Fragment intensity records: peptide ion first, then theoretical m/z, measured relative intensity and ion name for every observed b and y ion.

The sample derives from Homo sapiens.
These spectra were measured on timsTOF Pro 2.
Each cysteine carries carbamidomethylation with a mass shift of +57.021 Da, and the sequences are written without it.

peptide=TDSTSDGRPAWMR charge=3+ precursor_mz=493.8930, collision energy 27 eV
217.082/34% [b2]
304.114/7% [b3]
405.162/26% [b4]
437.229/55% [y7 2+]
492.239/13% [y3]
494.743/26% [y8 2+]
538.259/42% [y9 2+]
563.276/21% [y4]
588.783/54% [y10 2+]
632.299/90% [y11 2+]
660.329/50% [y5]
689.812/100% [y12 2+]

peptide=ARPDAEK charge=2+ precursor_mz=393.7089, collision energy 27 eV
228.146/40% [b2]
276.155/31% [y2]
347.193/39% [y3]
440.225/100% [b4]
462.219/37% [y4]
511.262/66% [b5]
559.272/15% [y5]
640.305/17% [b6]
715.373/6% [y6]

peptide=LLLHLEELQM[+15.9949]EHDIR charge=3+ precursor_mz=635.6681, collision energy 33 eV
288.203/100% [y2]
408.687/66% [y6 2+]
472.716/51% [y7 2+]
477.318/37% [b4]
540.289/64% [y4]
590.402/70% [b5]
669.331/54% [y5]
714.843/80% [y11 2+]
719.445/56% [b6]
751.887/47% [b12 2+]
809.401/70% [b13 2+]
816.367/16% [y6]
839.914/33% [y13 2+]
848.488/89% [b7]
865.943/41% [b14 2+]
961.572/36% [b8]

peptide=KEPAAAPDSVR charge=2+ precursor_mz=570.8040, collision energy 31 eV
258.145/29% [b2]
361.219/41% [y3]
426.235/38% [b4]
476.246/42% [y4]
497.272/26% [b5]
568.309/9% [b6]
573.299/42% [y5]
644.336/42% [y6]
715.373/55% [y7]
780.389/22% [b8]
786.410/22% [y8]
883.463/100% [y9]
1012.506/12% [y10]